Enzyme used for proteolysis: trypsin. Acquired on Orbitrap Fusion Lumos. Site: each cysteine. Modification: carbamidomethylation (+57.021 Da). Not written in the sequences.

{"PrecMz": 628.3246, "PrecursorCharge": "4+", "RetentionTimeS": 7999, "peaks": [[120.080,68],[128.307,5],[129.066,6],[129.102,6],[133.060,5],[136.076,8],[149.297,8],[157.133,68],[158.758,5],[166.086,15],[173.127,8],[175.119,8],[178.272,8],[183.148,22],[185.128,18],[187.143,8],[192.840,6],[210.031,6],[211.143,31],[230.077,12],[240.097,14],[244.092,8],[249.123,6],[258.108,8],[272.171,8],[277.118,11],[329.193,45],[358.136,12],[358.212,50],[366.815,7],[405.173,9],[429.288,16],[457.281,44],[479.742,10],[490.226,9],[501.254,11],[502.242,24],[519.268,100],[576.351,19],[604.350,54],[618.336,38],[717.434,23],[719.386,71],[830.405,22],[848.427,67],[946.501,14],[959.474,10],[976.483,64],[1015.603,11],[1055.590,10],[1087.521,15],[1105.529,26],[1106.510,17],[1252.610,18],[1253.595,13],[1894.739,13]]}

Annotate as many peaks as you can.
{"y1 +R": 175.119, "y2 +P": 272.171, "y3 +G": 329.193, "y4 +W(kyn)": 519.268, "y5 +V": 618.336, "y6 +T": 719.386, "y7 +E": 848.427, "y8 +Q": 976.483, "y9 +E": 1105.529, "y10 +F": 1252.610, "b2 +AI": 185.128, "b9": 1015.603, "y4-H2O": 501.254, "y4-NH3": 502.242, "y8-H2O²⁺": 479.742, "y9-H2O": 1087.521, "a2": 157.133, "internal IP-CO": 183.148, "internal IP": 211.143, "internal ND": 230.077, "internal EQ-H2O": 240.097, "internal DQ": 244.092, "internal FE-CO": 249.123, "internal EQ": 258.108, "internal FE": 277.118, "internal NDQ": 358.136, "internal PIF": 358.212, "internal PIFV": 457.281, "internal FLND": 490.226, "internal PIFVF": 604.350, "internal PIFVFL": 717.434, "imm. F": 120.080}

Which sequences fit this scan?
AIPIFVFLNDQFEQETVW(kyn)GPR
Chance of being right: 90%
Not ruled out: none

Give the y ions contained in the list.
y1, y2, y3, y4, y5, y6, y7, y8, y9 and y10.